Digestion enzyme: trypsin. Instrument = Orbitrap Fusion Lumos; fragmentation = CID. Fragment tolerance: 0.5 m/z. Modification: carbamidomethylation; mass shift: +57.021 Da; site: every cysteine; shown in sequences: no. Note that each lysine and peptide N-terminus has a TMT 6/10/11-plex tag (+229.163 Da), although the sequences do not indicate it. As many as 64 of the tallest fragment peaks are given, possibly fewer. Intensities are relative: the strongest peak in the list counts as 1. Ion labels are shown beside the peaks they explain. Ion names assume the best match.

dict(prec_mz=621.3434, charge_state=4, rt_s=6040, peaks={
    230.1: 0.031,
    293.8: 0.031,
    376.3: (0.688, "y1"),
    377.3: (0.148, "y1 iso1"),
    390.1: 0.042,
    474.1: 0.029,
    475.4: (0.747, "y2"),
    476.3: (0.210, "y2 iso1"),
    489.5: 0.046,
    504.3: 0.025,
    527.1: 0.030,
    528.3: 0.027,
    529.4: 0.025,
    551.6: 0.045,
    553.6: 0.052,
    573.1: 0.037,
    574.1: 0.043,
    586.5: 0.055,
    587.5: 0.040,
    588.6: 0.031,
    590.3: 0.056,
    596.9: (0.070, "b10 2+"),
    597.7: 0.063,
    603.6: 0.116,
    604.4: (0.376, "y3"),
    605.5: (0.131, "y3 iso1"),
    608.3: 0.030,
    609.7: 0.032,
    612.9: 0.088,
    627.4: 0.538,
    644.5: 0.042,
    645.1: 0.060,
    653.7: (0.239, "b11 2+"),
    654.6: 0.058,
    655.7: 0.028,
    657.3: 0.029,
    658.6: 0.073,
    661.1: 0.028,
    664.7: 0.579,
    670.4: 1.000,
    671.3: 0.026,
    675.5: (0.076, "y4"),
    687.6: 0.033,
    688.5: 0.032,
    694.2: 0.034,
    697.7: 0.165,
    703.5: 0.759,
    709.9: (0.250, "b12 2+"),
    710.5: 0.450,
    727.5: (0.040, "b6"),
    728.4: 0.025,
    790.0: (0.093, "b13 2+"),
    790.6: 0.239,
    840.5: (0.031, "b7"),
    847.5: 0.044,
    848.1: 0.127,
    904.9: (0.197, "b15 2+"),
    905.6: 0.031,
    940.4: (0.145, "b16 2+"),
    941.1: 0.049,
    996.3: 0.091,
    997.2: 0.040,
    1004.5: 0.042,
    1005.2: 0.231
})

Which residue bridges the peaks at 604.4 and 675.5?
Difference 71.1, in line with alanine (A) (residue mass 71.0).

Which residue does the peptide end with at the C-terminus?
K (lysine).

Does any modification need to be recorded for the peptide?
No, none.

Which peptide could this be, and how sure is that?
- VAAGAQIHQSLLCDNAEVK (99%)

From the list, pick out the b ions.
b6, b7, b10, b11, b12, b13, b15 and b16.

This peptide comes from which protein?
Translation initiation factor eIF2B subunit epsilon (EIF2B5, Q13144), residues 402 to 420.